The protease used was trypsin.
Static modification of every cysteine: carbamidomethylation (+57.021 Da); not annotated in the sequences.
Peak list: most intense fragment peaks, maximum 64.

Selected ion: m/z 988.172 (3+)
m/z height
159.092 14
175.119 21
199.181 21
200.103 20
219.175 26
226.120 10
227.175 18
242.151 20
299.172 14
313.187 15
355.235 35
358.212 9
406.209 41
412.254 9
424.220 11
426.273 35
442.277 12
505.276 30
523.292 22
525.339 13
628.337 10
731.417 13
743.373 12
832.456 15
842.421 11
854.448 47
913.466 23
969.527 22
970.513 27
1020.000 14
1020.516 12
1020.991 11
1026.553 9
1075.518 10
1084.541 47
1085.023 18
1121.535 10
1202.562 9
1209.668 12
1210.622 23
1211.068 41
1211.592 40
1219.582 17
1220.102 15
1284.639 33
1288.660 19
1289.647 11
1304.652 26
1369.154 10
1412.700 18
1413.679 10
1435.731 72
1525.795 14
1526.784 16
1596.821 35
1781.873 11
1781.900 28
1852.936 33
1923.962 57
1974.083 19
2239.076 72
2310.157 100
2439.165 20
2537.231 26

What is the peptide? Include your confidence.
ILQAVQAAEDAAGQALQQ(deam)ADHTWATVVR 90%

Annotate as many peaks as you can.
159.092 -> immonium W; 175.119 -> y1+; 199.181 -> a2+; 200.103 -> int(QA); 227.175 -> b2+; 242.151 -> int(LQ); 299.172 -> int(QAV); 313.187 -> int(LQA); 355.235 -> b3+; 412.254 -> int(LQAV); 426.273 -> b4+; 525.339 -> b5+; 731.417 -> y6+; 832.456 -> y7+; 969.527 -> y8+; 1020.000 -> y19++; 1075.518 -> y20-H2O++; 1084.541 -> y9+; 1211.068 -> y23-NH3++; 1219.582 -> y23++; 1284.639 -> y11+; 1304.652 -> y25++; 1412.700 -> y12+; 1525.795 -> y13+; 1596.821 -> y14+; 1781.900 -> y16+; 1852.936 -> y17+; 1923.962 -> y18+; 2239.076 -> y21+; 2310.157 -> y22+; 2537.231 -> y24+

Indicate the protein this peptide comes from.
Laminin subunit alpha-5 (LAMA5, O15230), residues 2528 to 2555.